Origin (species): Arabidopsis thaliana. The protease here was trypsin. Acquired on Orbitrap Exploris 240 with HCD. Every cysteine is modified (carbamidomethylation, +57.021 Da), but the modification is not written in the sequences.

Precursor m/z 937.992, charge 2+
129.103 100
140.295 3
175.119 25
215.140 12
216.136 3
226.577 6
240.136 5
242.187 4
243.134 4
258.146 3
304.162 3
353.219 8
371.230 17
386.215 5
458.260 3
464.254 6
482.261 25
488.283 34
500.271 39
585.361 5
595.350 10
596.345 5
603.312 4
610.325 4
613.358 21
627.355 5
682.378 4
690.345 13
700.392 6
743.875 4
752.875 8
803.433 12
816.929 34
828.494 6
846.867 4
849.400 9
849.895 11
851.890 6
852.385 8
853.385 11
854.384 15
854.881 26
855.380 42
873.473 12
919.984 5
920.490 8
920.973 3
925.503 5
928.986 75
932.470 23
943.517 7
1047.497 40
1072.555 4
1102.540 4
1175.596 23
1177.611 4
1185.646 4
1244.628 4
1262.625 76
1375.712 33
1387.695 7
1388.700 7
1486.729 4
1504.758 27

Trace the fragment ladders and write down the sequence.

The neutral mass calculated from the precursor m/z 937.992 and charge 2+ is 1873.969 Da.

Reading the y ions from the C-terminus, with water plus a proton (19.018) as the start:
y1 175.119: +156.101 = R
y2 304.162: +129.043 = E
y4 488.283: +184.121 = maybe A + L/I; order not shown
y5 603.312: +115.029 = D
y6 690.345: +87.033 = S
y7 803.433: +113.088 = L/I
y8 932.470: +129.037 = E
y9 1047.497: +115.027 = D
y10 1175.596: +128.099 = K
y11 1262.625: +87.029 = S
y12 1375.712: +113.087 = L/I
y13 1504.758: +129.046 = E
Beyond the last y ion, up to the whole peptide (MH+): 370.22 = an unassigned stretch

b series, N-terminal residue first, counted from a proton (1.007):
b2 243.134: +242.127 = maybe E + L/I, or K + N; order not shown
b3 371.230: +128.096 = K
b4 500.271: +129.041 = E
b5 613.358: +113.087 = L/I
b6 700.392: +87.034 = S
b7 828.494: +128.102 = K
b8 943.517: +115.023 = D
b9 1072.555: +129.038 = E
b10 1185.646: +113.091 = L/I
b12 1387.695: +202.049 = maybe D + S; order not shown

These steps get as far as {242.127}KELSKDELSD{184.121}ER, leaving the gaps open. Any L could be I.

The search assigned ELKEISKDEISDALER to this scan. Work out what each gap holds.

The gap of 242.127 is EL, calculated 242.127.
The gap of 184.121 is AL, calculated 184.121.
Peptide mass: 1873.963 Da (calculated).

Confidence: 99%
Fragment matches: 175.119: y1 | 215.140: a2 | 216.136: int(SK) | 240.136: int(KE-H2O) | 242.187: int(LK) | 243.134: b2 | 258.146: int(KE) | 304.162: y2 | 353.219: b3-H2O | 371.230: b3 | 458.260: int(KEIS) | 482.261: b4-H2O | 488.283: y4 | 500.271: b4 | 585.361: a5 | 595.350: b5-H2O | 603.312: y5 | 613.358: b5 | 682.378: b6-H2O | 690.345: y6 | 700.392: b6 | 743.875: y13-H2O^2 | 752.875: y13^2 | 803.433: y7 | 816.929: y14^2 | 828.494: b7 | 873.473: y15^2 | 925.503: b8-H2O | 928.986: p-H2O^2 | 932.470: y8 | 943.517: b8 | 1047.497: y9 | 1072.555: b9 | 1175.596: y10 | 1185.646: b10 | 1244.628: y11-H2O | 1262.625: y11 | 1375.712: y12 | 1387.695: b12 | 1388.700: b12 isotope | 1486.729: y13-H2O | 1504.758: y13